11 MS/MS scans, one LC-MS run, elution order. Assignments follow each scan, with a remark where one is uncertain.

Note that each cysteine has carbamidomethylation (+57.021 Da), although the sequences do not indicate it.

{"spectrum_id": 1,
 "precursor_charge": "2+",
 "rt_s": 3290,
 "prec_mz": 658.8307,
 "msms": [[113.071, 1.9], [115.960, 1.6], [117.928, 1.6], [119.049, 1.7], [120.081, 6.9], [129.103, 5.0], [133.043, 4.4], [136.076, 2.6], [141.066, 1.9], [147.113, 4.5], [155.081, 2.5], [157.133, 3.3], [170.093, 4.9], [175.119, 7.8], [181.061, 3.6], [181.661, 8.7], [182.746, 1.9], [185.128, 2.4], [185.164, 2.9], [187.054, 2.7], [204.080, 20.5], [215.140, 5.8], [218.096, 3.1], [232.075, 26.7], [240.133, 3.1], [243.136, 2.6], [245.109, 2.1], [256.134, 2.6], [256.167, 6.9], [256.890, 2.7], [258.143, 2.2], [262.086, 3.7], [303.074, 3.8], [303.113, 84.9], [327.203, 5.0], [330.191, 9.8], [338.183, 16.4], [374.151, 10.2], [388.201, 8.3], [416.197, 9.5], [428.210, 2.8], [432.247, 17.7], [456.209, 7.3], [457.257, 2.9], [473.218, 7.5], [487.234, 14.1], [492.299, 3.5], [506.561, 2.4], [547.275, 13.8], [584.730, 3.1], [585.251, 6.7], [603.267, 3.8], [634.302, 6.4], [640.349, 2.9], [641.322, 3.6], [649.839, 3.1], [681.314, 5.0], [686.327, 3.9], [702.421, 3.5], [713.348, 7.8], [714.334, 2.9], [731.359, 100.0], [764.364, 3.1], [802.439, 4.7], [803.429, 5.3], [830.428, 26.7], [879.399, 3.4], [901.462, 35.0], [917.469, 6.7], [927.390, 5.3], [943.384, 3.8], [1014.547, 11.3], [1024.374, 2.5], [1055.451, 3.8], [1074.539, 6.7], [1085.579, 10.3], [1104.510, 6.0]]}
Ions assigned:
ion	m/z
y1 +K	147.113
y4 +GVE	432.247
y5 +N[+0.9840]	547.275
y6 +S	634.302
y7 +P	731.359
y8 +V	830.428
y9 +A	901.462
y10 +I	1014.547
y11 +A	1085.579
b2 +CA	232.075
b3 +A	303.113
b4 +I	416.197
b5 +A	487.234
y1-H2O	129.103
y2-H2O	258.143
y7-H2O	713.348
y7-NH3	714.334
a1	133.043
a2	204.080
a4	388.201
AI-CO internal	157.133
AI internal	185.128
AAI internal	256.167
AAIA internal	327.203
PSN[+0.9840]GV internal	456.209
PSN[+0.9840]GVE internal	585.251
Possible peptides:
  CAAIAVPSN[+0.9840]GVEK [0.99]
Modifications: deamidation on N9
Order not fixed by the main ion series: C1-A2, G10-E12

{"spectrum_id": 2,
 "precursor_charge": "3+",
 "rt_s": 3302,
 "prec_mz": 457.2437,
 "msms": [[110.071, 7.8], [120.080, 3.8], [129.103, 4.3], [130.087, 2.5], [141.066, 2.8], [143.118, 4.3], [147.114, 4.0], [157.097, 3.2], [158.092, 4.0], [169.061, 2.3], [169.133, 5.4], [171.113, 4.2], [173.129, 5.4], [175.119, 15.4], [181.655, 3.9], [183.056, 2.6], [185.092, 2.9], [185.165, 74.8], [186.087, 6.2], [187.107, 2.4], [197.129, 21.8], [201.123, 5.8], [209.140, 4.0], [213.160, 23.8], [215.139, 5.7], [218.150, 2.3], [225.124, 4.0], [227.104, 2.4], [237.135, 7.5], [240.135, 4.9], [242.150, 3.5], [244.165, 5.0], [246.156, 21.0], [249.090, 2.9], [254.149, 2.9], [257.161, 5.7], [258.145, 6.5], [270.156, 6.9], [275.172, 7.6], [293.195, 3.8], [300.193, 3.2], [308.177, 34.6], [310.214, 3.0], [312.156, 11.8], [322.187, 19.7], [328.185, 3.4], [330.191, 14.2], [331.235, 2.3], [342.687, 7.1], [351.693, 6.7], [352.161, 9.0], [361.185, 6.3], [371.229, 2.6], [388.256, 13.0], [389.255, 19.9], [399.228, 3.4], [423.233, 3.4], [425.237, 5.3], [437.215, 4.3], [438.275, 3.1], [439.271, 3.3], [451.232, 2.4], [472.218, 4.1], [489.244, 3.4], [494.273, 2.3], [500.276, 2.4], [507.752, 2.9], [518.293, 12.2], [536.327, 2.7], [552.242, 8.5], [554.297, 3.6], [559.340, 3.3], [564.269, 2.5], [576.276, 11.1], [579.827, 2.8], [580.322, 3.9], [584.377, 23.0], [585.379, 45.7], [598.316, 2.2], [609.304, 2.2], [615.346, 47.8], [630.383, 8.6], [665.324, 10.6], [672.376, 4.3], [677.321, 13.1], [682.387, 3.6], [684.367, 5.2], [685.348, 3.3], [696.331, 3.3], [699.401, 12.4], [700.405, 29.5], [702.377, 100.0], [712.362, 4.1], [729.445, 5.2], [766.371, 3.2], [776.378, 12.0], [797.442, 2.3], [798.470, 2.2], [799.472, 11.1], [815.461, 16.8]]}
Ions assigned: none
Possible peptides: unknown

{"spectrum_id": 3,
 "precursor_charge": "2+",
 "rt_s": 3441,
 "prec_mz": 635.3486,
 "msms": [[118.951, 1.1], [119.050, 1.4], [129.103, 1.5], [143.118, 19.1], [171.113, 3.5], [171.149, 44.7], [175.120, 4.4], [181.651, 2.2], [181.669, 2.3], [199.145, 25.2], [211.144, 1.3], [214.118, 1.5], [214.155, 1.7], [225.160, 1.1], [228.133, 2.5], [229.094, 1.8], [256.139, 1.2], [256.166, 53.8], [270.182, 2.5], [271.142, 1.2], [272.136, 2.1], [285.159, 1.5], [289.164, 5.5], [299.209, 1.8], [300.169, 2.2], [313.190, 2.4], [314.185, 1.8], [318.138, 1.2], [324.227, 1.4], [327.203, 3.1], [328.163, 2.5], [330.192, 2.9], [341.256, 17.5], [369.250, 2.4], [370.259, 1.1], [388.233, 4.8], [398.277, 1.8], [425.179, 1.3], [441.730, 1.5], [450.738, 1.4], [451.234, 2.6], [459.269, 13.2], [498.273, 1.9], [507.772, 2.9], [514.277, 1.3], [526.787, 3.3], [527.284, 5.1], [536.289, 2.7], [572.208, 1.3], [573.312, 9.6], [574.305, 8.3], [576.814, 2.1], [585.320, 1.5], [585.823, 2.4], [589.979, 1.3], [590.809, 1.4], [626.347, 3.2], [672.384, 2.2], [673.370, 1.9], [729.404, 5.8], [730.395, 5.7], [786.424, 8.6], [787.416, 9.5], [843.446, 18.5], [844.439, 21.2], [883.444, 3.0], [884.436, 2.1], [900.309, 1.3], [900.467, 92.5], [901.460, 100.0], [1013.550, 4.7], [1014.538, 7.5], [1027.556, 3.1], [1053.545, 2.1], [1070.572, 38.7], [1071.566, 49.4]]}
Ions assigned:
ion	m/z
y1 +R	175.120
y2 +N	289.164
y3 +V	388.233
y4 +A	459.269
y5 +N[+0.9840]	574.305
y6 +V	673.370
y7 +G	730.395
y8 +G	787.416
y9 +G	844.439
y10 +G	901.460
y10^2	451.234
y11 +I	1014.538
y11^2	507.772
y12 +G	1071.566
y12^2	536.289
y13^2 +V	585.823
b2 +VV	199.145
b3 +G	256.166
b4 +I	369.250
y2-NH3	272.136
y10-NH3	884.436
a2	171.149
a4	341.256
parent-H2O^2	626.347
GI-CO internal	143.118
GI internal	171.113
GGGG internal	229.094
VGI internal	270.182
GGGV internal	271.142
AVN internal	285.159
Possible peptides:
  VVGIGGGGVN[+0.9840]AVNR [0.95]
Modifications: deamidation on N10
Order not fixed by the main ion series: none

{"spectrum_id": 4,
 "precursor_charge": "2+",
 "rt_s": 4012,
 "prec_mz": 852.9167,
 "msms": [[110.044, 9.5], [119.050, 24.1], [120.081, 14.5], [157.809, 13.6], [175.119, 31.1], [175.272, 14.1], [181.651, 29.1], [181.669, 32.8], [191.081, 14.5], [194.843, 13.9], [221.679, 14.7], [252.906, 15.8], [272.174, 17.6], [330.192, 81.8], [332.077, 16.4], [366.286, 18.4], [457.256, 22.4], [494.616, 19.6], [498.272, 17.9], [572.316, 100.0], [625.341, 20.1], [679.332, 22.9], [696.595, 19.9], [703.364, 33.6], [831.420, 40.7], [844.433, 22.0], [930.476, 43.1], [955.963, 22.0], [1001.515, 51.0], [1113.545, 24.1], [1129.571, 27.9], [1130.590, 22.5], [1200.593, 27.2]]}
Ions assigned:
ion	m/z
y1 +R	175.119
y6	572.316
y7 +M	703.364
y9 +NL	930.476
y10 +A	1001.515
y11 +Q	1129.571
y12 +A	1200.593
y5-H2O	457.256
Possible peptides:
  EITCAQANLMPATAGR at M+1 [0.90]
Modifications: only the fixed ones
Order not fixed by the main ion series: E1-C4, N8-L9, P11-G15

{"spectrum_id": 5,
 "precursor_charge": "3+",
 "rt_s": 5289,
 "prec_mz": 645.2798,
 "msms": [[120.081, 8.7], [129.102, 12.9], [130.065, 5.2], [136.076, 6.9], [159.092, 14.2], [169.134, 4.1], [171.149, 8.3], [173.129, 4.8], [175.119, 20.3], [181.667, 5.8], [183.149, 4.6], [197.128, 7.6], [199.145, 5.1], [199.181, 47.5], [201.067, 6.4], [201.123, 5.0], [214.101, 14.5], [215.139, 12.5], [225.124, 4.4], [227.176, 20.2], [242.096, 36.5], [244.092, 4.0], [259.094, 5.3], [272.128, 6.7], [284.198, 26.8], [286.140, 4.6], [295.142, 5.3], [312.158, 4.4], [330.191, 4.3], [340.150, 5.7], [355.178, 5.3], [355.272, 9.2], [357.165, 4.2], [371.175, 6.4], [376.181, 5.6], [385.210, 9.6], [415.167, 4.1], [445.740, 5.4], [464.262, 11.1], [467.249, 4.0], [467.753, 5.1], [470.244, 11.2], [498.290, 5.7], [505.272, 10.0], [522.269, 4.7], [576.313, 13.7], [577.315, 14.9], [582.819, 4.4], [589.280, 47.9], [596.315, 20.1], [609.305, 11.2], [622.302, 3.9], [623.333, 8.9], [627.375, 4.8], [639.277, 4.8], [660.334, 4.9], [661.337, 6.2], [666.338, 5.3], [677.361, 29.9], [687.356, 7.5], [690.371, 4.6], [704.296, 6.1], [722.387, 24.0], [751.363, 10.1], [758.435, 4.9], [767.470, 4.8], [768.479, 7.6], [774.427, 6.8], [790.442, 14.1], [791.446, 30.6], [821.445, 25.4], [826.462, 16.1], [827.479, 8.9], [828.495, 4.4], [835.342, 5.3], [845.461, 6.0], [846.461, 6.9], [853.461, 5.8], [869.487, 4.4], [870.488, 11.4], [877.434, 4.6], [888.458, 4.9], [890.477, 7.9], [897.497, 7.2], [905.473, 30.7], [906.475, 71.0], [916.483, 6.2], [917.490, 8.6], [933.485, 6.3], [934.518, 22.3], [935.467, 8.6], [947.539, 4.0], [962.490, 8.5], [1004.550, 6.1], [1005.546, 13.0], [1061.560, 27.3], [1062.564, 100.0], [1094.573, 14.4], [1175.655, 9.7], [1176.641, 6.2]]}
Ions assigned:
ion	m/z
y1 +R	175.119
y5	589.280
y5^2	295.142
y6 +D	704.296
y7 +M	835.342
y5-H2O^2	286.140
b2-H2O	225.124
b3-H2O	340.150
a2	215.139
parent-NH3^3	639.277
immonium W	159.092
Possible peptides:
  EIDAGPTNNWMDPGEMR at M+1 [0.80]
  other [0.20]

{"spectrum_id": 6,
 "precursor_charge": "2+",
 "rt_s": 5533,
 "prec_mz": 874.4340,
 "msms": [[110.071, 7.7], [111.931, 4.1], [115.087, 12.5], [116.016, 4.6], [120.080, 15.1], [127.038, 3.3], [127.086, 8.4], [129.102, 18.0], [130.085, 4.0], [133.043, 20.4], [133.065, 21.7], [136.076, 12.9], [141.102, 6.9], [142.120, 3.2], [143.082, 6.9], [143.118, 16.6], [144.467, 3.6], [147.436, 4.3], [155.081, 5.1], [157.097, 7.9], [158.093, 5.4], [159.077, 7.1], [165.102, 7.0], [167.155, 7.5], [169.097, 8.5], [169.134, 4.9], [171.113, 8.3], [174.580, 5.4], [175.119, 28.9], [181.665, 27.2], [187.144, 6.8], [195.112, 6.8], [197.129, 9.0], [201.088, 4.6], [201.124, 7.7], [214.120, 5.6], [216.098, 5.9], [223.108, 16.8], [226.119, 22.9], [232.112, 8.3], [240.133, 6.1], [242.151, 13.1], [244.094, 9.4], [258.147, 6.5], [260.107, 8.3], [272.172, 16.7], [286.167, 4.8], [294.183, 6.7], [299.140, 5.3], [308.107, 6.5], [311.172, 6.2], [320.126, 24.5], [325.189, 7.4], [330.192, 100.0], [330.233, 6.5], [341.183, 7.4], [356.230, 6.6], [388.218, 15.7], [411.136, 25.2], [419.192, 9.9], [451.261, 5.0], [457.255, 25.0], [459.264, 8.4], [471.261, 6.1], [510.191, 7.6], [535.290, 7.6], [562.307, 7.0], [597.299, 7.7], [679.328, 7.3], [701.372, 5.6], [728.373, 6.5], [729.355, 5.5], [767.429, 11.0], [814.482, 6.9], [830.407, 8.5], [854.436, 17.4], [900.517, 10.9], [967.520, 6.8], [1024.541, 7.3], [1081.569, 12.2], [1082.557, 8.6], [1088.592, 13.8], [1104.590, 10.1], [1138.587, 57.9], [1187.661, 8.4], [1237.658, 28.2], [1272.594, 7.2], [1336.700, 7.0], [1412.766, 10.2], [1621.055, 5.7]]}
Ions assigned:
ion	m/z
y1 +R	175.119
y5	597.299
y8 +SGL	854.436
y9 +I	967.520
y10 +G	1024.541
y11 +G	1081.569
y12 +G	1138.587
y13 +V	1237.658
y14 +V	1336.700
y16^2 +YC	830.407
b3 +SYC	411.136
b4 +V	510.191
y1-NH3	158.093
a2	223.108
VGG internal	214.120
GIS-H2O internal	240.133
GIS internal	258.147
immonium C(cam)	133.043
immonium Y	136.076
Possible peptides:
  SYCVVGGGISGLTSAYR at M+1 [0.99]
Modifications: only the fixed ones
Order not fixed by the main ion series: Y2-C3, S10-L12, T13-Y16

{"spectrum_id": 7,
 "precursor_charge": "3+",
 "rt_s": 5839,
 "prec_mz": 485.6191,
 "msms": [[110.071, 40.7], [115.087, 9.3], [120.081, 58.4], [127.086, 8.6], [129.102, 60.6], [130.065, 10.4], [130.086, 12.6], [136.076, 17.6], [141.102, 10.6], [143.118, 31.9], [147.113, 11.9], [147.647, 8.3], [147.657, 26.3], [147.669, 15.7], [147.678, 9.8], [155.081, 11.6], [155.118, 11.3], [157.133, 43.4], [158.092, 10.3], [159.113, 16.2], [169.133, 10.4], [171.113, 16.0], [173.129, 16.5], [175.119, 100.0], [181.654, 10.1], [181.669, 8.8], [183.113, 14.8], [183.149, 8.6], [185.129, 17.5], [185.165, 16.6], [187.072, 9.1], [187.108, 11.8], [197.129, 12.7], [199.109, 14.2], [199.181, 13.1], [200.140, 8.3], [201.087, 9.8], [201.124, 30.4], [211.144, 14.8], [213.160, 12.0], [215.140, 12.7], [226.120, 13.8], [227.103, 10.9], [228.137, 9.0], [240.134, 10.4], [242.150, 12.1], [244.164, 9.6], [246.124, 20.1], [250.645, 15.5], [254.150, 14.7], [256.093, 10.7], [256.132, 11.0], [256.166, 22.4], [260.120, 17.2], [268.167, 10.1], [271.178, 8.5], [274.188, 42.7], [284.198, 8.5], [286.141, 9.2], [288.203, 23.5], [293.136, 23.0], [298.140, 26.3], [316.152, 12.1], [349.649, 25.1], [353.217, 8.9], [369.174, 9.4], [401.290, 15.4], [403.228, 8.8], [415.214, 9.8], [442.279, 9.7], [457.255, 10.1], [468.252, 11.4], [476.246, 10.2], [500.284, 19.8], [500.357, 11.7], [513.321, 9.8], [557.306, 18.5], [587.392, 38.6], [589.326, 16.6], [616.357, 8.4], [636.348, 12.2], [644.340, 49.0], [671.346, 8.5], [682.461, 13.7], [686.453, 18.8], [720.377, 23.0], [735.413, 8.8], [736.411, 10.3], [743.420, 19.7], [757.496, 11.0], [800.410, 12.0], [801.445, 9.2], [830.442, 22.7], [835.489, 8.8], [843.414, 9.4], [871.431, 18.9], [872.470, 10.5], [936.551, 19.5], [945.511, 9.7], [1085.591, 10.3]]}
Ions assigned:
ion	m/z
y1 +R	175.119
y3 +ID	403.228
y4 +P	500.284
y4^2	250.645
y5 +G	557.306
y6 +S	644.340
y8 +SV	830.442
y11 +AAI	1085.591
b3 +GVV	256.166
y1-NH3	158.092
b11-H2O	936.551
a2	129.102
GPI internal	268.167
VIA internal	284.198
Possible peptides:
  GVVIAAISVSGPIDR at M+1 [0.98]
Modifications: none
Order not fixed by the main ion series: G1-V3, A5-I7, S8-V9, I13-D14

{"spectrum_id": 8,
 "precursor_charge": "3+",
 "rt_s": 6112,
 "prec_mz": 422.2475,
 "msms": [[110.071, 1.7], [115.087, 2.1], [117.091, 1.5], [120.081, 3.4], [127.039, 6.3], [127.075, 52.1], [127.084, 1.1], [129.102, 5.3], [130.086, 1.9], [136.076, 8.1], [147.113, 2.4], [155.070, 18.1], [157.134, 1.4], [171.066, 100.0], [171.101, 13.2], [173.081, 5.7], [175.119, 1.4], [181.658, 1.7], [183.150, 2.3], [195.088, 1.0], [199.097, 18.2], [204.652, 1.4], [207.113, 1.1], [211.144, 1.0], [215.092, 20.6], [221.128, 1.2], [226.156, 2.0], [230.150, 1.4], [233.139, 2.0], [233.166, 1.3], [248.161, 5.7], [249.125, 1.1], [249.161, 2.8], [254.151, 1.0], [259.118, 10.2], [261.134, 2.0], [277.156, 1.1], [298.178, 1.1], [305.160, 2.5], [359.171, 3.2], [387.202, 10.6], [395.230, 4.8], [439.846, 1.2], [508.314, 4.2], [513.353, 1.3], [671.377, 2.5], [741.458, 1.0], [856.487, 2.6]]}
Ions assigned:
ion	m/z
y1 +K	147.113
y2 +T	248.161
y3 +F	395.230
y4 +L	508.314
y5 +Y	671.377
b2 +PK	226.156
y1-H2O	129.102
y1-NH3	130.086
y2-H2O	230.150
immonium F	120.081
immonium Y	136.076
Possible peptides:
  PKPLSAYLFTK [0.90]
Modifications: none
Order not fixed by the main ion series: P1-K2, P3-A6

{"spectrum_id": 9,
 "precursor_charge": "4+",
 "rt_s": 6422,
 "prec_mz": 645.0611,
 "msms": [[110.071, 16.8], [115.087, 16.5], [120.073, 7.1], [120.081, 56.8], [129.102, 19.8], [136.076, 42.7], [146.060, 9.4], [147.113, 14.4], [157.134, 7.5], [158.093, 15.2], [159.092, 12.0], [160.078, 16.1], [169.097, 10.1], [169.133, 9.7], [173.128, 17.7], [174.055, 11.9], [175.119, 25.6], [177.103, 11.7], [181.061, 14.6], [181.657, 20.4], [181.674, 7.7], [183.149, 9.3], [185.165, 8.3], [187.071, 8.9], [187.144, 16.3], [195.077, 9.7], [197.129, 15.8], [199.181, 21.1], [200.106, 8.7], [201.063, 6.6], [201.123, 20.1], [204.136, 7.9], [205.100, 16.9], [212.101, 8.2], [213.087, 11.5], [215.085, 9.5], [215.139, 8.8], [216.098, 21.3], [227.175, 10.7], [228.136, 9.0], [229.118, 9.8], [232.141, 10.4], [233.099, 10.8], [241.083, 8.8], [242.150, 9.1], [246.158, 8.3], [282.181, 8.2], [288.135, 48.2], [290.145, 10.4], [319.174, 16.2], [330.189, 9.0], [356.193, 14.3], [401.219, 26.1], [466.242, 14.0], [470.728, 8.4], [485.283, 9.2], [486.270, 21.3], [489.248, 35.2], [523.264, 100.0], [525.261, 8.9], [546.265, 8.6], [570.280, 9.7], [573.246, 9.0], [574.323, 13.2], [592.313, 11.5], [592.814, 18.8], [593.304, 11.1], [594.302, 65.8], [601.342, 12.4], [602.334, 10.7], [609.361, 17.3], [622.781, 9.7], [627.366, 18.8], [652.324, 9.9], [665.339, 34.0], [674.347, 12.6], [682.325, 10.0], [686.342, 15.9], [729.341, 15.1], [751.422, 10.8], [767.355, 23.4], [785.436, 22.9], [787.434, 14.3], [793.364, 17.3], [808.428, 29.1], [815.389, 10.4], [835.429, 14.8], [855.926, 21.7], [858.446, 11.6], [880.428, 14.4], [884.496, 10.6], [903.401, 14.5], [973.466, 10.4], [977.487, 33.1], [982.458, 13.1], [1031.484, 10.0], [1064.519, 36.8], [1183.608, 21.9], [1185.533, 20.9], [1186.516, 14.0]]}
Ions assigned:
ion	m/z
y1 +R	175.119
y2 +G	232.141
y3 +S	319.174
y4 +F	466.242
y5 +G	523.264
y6 +A	594.302
y7 +A	665.339
y19^2	982.458
b2 +SQ	216.098
y1-NH3	158.093
y19-H2O^2	973.466
AGL internal	242.150
immonium H	110.071
immonium F	120.081
immonium Y	136.076
immonium W	159.092
Possible peptides:
  SQPWILAYEDHN[+0.9840]VDAGLAAGFSGR at M+2 [0.85]
  other [0.15]
Modifications: deamidation on N12
Order not fixed by the main ion series: S1-Q2, P3-I5, L6-L17

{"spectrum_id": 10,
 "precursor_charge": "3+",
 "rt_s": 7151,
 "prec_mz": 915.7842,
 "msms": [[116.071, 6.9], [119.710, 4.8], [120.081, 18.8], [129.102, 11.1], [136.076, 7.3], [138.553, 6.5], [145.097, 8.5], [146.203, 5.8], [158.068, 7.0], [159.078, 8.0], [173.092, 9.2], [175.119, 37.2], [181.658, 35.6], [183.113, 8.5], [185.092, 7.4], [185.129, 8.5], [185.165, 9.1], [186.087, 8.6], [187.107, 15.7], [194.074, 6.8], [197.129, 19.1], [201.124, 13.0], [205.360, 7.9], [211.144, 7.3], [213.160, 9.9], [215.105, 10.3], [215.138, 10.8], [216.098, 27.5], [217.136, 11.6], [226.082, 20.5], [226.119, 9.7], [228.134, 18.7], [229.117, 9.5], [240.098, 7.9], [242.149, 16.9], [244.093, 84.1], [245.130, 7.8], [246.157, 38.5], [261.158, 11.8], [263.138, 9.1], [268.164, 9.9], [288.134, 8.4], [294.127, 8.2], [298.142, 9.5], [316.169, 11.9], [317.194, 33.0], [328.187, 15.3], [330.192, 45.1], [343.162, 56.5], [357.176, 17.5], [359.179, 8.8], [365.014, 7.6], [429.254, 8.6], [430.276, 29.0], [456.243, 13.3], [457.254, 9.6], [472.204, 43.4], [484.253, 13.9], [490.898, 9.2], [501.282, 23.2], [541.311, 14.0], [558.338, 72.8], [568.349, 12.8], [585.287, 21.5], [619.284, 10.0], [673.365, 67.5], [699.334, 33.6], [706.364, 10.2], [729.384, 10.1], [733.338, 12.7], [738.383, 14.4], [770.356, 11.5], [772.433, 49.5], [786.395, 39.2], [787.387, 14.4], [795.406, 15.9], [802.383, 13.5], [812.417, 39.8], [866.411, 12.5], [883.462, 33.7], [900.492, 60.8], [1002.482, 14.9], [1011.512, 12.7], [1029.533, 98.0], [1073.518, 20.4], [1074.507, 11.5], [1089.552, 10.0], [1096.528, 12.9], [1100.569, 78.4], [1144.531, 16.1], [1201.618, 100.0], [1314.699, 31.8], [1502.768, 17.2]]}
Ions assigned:
ion	m/z
y1 +R	175.119
y2 +A	246.157
y3 +A	317.194
y4 +L	430.276
y5 +Q	558.338
y6 +D	673.365
y7 +V	772.433
y8 +Q	900.492
y9 +E	1029.533
y10 +A	1100.569
y11 +T	1201.618
y12 +L	1314.699
y14 +GM	1502.768
b2 +NE	244.093
b3 +V	343.162
b4 +E	472.204
b5 +I	585.287
b6 +N	699.334
b7 +I	812.417
b8 +A	883.462
y5-NH3	541.311
b2-H2O	226.082
a2	216.098
TA-CO internal	145.097
TA internal	173.092
SL-H2O internal	183.113
IA internal	185.129
VD-CO internal	187.107
LT-H2O internal	197.129
SL internal	201.124
VD internal	215.105
LT internal	215.138
IN internal	228.134
EV internal	229.117
QL internal	242.149
EIN internal	357.176
VEIN internal	456.243
Possible peptides:
  NEVEINIACSLGMLTAEQVDQLAAR [0.90]
Modifications: only the fixed ones
Order not fixed by the main ion series: N1-E2, C9-L11, G12-M13

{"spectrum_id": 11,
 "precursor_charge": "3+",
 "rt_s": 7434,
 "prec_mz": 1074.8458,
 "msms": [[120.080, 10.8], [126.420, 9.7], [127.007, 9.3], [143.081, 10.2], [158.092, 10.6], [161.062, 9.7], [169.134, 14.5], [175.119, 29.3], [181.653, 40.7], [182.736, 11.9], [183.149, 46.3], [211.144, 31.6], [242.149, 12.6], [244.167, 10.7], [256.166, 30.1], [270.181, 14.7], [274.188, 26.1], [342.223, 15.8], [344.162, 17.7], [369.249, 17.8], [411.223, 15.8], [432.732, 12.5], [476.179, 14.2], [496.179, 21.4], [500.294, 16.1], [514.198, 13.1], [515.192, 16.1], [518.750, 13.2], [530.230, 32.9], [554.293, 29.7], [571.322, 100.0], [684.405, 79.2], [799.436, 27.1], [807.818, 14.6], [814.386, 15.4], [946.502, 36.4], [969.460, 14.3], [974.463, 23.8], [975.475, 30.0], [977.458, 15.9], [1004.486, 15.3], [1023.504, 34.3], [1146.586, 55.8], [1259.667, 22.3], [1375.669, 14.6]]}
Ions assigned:
ion	m/z
y1 +R	175.119
y2 +V	274.188
y5 +PAE	571.322
y6 +I	684.405
y7 +D	799.436
y8 +F	946.502
y10 +AE	1146.586
y11 +L	1259.667
b3 +VGV	256.166
b4 +I	369.249
b5 +M	500.294
y1-NH3	158.092
y5-NH3	554.293
AA internal	143.081
IP-CO internal	183.149
IP internal	211.144
GVI internal	270.181
PVM[+15.9949] internal	344.162
IPAE internal	411.223
PVM[+15.9949]AD internal	530.230
immonium F	120.080
Possible peptides:
  VGVIMGSDSDWPVM[+15.9949]ADAAAALAEFDIPAEVR at M+3 [0.70]
  VGVIMGSDSDW[+15.9949]PVMADAAAALAEFDIPAEVR at M+3 [0.10]
  VGVIM[+15.9949]GSDSDWPVMADAAAALAEFDIPAEVR at M+3 [0.10]
The peaks do not settle the modification site.

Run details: The sample was sourced from Mycobacterium tuberculosis H37Rv. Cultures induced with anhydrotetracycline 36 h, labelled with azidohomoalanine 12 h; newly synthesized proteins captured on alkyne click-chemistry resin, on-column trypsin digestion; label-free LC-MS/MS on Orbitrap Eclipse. The proteins underwent trypsin digestion. Acquisition instrument: Orbitrap Eclipse.